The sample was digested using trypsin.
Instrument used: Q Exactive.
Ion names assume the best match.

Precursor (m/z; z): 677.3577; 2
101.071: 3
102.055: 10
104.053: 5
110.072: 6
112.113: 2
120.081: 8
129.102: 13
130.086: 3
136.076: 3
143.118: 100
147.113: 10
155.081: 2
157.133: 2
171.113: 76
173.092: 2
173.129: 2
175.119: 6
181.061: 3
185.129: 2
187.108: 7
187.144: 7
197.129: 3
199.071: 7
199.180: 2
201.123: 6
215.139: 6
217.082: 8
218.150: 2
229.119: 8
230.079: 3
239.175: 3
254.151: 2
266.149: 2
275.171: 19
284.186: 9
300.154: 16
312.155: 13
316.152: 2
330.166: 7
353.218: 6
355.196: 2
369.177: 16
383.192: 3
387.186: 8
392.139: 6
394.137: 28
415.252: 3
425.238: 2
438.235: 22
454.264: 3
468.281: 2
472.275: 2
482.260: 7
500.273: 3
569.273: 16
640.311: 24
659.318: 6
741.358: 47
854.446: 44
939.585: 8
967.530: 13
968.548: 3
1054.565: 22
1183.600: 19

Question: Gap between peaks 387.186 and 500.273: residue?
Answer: The interval measures 113.087 and matches leucine or isoleucine (L/I), residue mass 113.084.

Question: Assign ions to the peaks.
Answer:
- a2, 143.118
- b2, 171.113
- y7, 741.358
- y8, 854.446
- y6, 640.311
- y10, 1054.565
- y4, 438.235
- y3, 275.171
- y11, 1183.600
- b4-H2O, 369.177
- y5, 569.273
- b3, 300.154
- y9, 967.530
- int. ESL-H2O, 312.155
- y1-H2O, 129.102
- imm E, 102.055
- y1, 147.113
- b4, 387.186
- int. ES, 217.082
- int. VE, 229.119
- int. LT-CO, 187.144
- int. ESL, 330.166
- int. ES-H2O, 199.071
- b5-H2O, 482.260
- y2-NH3, 201.123
- int. LT, 215.139
- imm M, 104.053
- imm Y, 136.076
- y1-NH3, 130.086
- b5, 500.273
- int. LT-H2O, 197.129
- int. SLLT, 415.252
- y2, 218.150
- a5, 472.275
- int. TA, 173.092
- int. TA-H2O, 155.081
- int. VES, 316.152

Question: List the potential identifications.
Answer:
#1 AVESLLTAMYGAK | confident

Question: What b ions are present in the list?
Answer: b2, b3, b4 and b5.

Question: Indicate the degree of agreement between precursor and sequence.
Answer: The calculated m/z equals 677.3578; accordingly, the error equals -0.1 ppm.

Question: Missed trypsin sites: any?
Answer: Zero.

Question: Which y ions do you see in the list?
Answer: y1, y2, y3, y4, y5, y6, y7, y8, y9, y10 and y11.